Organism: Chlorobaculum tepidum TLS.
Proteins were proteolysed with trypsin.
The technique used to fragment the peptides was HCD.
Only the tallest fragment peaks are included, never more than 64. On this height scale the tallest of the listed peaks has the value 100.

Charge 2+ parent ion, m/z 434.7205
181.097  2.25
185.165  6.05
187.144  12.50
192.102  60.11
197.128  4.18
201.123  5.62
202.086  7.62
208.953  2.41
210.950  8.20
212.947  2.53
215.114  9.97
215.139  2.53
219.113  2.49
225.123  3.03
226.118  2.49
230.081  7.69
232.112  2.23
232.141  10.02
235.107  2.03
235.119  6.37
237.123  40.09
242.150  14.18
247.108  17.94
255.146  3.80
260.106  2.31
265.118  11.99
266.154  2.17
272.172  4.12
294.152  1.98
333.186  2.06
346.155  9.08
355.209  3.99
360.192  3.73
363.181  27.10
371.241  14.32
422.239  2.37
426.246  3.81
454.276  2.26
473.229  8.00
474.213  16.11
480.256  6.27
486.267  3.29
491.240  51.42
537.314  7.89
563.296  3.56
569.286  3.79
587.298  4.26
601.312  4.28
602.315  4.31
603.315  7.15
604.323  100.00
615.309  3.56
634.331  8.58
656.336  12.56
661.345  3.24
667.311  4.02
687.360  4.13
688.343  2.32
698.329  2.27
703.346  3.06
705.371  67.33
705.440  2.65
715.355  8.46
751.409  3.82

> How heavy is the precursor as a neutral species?
867.426 Da, from (m/z − 1.00728) × 2.

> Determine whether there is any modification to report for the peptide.
Modifications to report: none.

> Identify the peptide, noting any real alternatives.
YTLQMGR
Assignment confidence: very strong

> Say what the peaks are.
internal TL-CO at 187.144, internal TL-H2O at 197.128, y2-NH3 at 215.114, internal TL at 215.139, internal QM-CO at 232.112, y2 at 232.141, a2 at 237.123, internal LQ at 242.150, b2-H2O at 247.108, internal QM at 260.106, b2 at 265.118, y5-NH3++ at 294.152, y3-NH3 at 346.155, b3-H2O at 360.192, y3 at 363.181, y4-H2O at 473.229, y4-NH3 at 474.213, y4 at 491.240, y5-NH3 at 587.298, y5 at 604.323, y6-H2O at 687.360, y6-NH3 at 688.343, y6 at 705.371

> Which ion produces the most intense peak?
That's y5 at m/z 604.323, in other words the last 5 residues (LQMGR), charge 1+.